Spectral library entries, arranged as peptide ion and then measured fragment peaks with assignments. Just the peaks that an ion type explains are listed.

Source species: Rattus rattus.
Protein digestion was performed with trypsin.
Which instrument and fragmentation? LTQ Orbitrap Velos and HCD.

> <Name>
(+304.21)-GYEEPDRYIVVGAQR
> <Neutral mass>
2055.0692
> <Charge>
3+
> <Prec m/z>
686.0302
905.524 , 27.0 y8
783.385 , 23.5 b4
742.459 , 23.2 y7
714.360 , 13.5 b9++
657.817 , 14.2 b8++
654.339 , 27.4 b3
637.356 , 26.0 y11++
629.377 , 32.8 y6
531.316 , 41.0 y9++
530.306 , 22.1 y5
525.297 , 23.8 b2
497.301 , 18.6 a2
431.237 , 22.9 y4
362.232 , 29.7 b1
305.210 , 28.6 tag ion
303.178 , 52.2 y2
286.151 , 29.7 y2-NH3
175.120 , 100.0 y1
158.093 , 28.0 y1-NH3
136.076 , 54.3 Imm-Y
112.087 , 16.4 Imm-R-NH3
102.055 , 33.3 Imm-E
101.071 , 55.1 Imm-Q
Assignment confidence: 99%

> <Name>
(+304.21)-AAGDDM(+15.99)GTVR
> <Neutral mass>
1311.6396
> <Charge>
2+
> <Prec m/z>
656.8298
975.466 , 6.1 b8-CH4SO
937.403 , 5.5 y9
873.408 , 49.7 y9-CH4SO
802.371 , 23.4 y8-CH4SO
745.351 , 4.3 y7-CH4SO
734.360 , 31.2 b5
706.367 , 11.1 a5
694.320 , 6.1 y6
630.322 , 51.1 y6-CH4SO
624.827 , 87.4 precursor-CH4SO++
619.334 , 19.6 b4
591.339 , 5.1 a4
579.293 , 12.8 y5
515.294 , 100.0 y5-CH4SO
504.306 , 5.9 b3
447.285 , 19.2 b2
432.257 , 18.4 y4
419.291 , 4.6 a2
376.247 , 72.5 b1
375.238 , 4.2 y3
358.209 , 6.6 y3-NH3
348.252 , 7.5 a1
305.209 , 8.1 tag ion
274.188 , 11.4 y2
257.162 , 9.2 y2-NH3
175.119 , 44.5 y1
158.093 , 7.6 y1-NH3
Assignment confidence: 90%

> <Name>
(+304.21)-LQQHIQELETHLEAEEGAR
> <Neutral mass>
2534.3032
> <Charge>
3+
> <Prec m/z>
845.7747
1112.536 , 8.4 y10
1011.486 , 9.9 y9
924.555 , 4.8 b5
874.429 , 21.3 y8
811.472 , 18.8 b4
783.478 , 9.3 a4
761.344 , 19.4 y7
743.328 , 4.7 y7-H2O
674.412 , 49.9 b3
646.413 , 6.1 a3
632.302 , 20.2 y6
591.334 , 9.9 b7++
561.265 , 3.6 y5
547.350 , 5.8 b2 isotope
546.354 , 28.6 b2
526.810 , 11.9 b6++
518.356 , 6.2 a2
462.780 , 7.0 b5++
432.221 , 14.6 y4
418.295 , 40.3 b1
406.239 , 23.8 b4++
390.300 , 5.9 a1
371.194 , 4.7 internal IQE
352.198 , 3.9 internal THL
305.209 , 8.9 tag ion
303.178 , 18.0 y3
286.152 , 3.6 y3-NH3
258.110 , 4.8 internal QE
251.151 , 10.2 internal HI
243.135 , 5.6 internal EL
242.151 , 5.5 internal IQ
240.098 , 4.2 internal QE-H2O
239.115 , 9.5 internal TH
223.156 , 14.0 internal HI-CO
221.104 , 6.5 internal TH-H2O
211.120 , 3.7 internal TH-CO
175.120 , 26.0 y1
158.093 , 8.2 y1-NH3
110.072 , 100.0 Imm-H
102.055 , 4.3 Imm-E
101.071 , 8.0 Imm-Q
Assignment confidence: 99%

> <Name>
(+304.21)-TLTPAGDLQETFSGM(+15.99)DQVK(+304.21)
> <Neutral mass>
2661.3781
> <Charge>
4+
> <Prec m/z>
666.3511
1201.669 , 3.5 b9
1084.558 , 8.0 y7
1073.609 , 15.2 b8
1022.001 , 5.6 y16++
997.524 , 8.2 y6
960.527 , 53.1 b7
940.503 , 2.8 y5
845.500 , 5.2 b6
795.378 , 3.4 y11++
793.468 , 13.5 y4
788.478 , 8.8 b5
786.886 , 3.8 y11-H2O++ isotope
786.387 , 3.0 y11-H2O++
678.441 , 7.7 y3
661.418 , 6.1 y3-NH3
657.838 , 3.0 y9-H2O++
620.388 , 62.8 b3
616.315 , 7.8 y8++
602.378 , 20.5 b3-H2O
582.287 , 8.8 internal PAGDLQ
550.383 , 39.2 y2
542.783 , 9.0 y7++
519.341 , 26.7 b2
501.331 , 4.0 b2-H2O
454.229 , 4.4 internal PAGDL
451.314 , 100.0 y1
407.123 , 5.3 internal SGM(+15.99)D
406.256 , 9.0 b1
341.145 , 24.1 internal PAGD
305.210 , 4.3 tag ion
275.695 , 2.8 y2++
258.108 , 6.3 internal QE
244.093 , 4.0 internal DQ
242.150 , 4.3 internal LQ
101.071 , 3.3 Imm-Q
Assignment confidence: 99%

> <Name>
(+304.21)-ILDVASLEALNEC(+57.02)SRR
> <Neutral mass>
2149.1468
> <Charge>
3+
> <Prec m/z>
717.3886
1117.502 , 14.5 y9-NH3
988.462 , 15.1 y8-NH3
917.429 , 12.5 y7-NH3
903.546 , 10.9 b6
885.532 , 21.8 b6-H2O
816.513 , 13.8 b5
804.341 , 21.1 y6-NH3
752.881 , 26.0 y13++
745.476 , 20.6 b4
703.348 , 5.9 y12++
690.300 , 11.3 y5-NH3
646.405 , 100.0 b3
567.773 , 6.5 y9++
561.254 , 14.3 y4-NH3
531.378 , 15.0 b2
503.249 , 24.1 y8++
419.291 , 6.7 b1 isotope
418.294 , 69.3 b1
390.300 , 13.2 a1
328.186 , 7.1 internal LDV
314.170 , 7.5 internal LEA
305.209 , 16.9 tag ion
289.645 , 9.2 y4++
286.141 , 6.8 internal DVA
243.134 , 7.9 internal LE
229.118 , 18.1 internal LD
215.103 , 8.8 internal DV
201.124 , 19.8 internal SL
187.107 , 14.2 internal DV-CO
175.119 , 65.4 y1
173.128 , 14.2 internal SL-CO
171.113 , 7.9 internal VA
158.092 , 9.0 y1-NH3
112.087 , 12.6 Imm-R-NH3
102.055 , 9.9 Imm-E
Assignment confidence: 99%